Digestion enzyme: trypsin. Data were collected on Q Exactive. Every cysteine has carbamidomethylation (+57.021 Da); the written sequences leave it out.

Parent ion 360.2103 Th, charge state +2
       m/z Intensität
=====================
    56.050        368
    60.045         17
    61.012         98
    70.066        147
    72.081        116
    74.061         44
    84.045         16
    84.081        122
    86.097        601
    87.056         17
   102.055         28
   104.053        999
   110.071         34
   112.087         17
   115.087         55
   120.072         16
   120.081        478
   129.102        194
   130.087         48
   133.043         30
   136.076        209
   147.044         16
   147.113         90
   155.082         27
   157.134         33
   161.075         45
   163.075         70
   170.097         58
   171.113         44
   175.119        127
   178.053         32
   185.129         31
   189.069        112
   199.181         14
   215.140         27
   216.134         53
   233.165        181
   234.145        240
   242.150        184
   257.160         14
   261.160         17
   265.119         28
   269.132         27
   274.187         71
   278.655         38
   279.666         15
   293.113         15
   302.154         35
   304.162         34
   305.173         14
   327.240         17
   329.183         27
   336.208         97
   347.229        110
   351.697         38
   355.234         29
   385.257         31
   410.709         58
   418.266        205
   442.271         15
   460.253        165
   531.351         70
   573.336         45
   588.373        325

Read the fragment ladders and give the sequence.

The precursor has m/z 360.2103 and charge 2+, which gives a neutral mass of 718.406 Da.

The y-ion series, read from the C-terminus, with a start of 19.018 (water plus a proton):
y1 147.113: +128.095 = K
y2 234.145: +87.032 = S
y3 347.229: +113.084 = L/I
y4 418.266: +71.037 = A
y5 531.351: +113.085 = L/I
y6 588.373: +57.022 = G
End of the y ladder to MH+: 131.04 = M

We read the b series from the N-terminus, starting from a proton (1.007):
b2 189.069: +188.062 = a mass that would fit G + M, or S + T
b3 302.154: +113.085 = L/I

Matched to MGIALSK, 718.405 Da calc. Telling L from I takes more than these masses.

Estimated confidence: high
Assigned peaks: immonium S 60.045 | immonium K-NH3 84.081 | immonium L/I 86.097 | immonium M 104.053 | y1-H2O 129.102 | y1-NH3 130.087 | y1 147.113 | int. IA-CO 157.134 | a2 161.075 | int. GI 171.113 | int. IA 185.129 | b2 189.069 | y2-H2O 216.134 | y2 234.145 | int. GIA 242.150 | b3 302.154 | y3 347.229 | precursor-NH3²⁺ 351.697 | int. GIAL 355.234 | y4 418.266 | y5 531.351 | y6 588.373